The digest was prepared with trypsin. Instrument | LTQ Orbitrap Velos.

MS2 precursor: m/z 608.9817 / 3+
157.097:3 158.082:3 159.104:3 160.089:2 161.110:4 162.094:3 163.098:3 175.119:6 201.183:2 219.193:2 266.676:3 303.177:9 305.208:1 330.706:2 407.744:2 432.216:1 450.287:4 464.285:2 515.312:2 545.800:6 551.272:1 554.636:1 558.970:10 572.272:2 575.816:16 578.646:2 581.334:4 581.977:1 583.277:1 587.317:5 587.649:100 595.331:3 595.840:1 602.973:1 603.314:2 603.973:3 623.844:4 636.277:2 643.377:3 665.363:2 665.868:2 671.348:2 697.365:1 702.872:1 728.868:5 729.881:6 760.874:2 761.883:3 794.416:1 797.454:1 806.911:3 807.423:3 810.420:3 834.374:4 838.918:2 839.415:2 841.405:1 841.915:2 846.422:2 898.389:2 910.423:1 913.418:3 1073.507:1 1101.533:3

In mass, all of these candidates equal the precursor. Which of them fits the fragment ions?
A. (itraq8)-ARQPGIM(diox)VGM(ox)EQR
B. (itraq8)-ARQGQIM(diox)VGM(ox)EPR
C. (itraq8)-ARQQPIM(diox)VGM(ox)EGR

Best fit: A

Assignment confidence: good, 90%
Assigned peaks: 175.119: y1; 266.676: b2++; 303.177: y2; 330.706: b3++; 407.744: b5++; 432.216: y3; 464.285: b6++; 545.800: b7++; 551.272: y10-CH4SO++; 572.272: y5-CH4SO; 583.277: y10++; 587.649: p-CH4SO+++; 595.331: b8++; 602.973: p-H2O+++; 603.314: p-NH3+++; 623.844: b9++; 636.277: y5; 643.377: b3-NH3; 671.348: y6-CH4SO; 697.365: b10++; 761.883: b11++; 797.454: b5-NH3; 834.374: y7-CH4SO; 898.389: y7; 1101.533: y10-CH4SO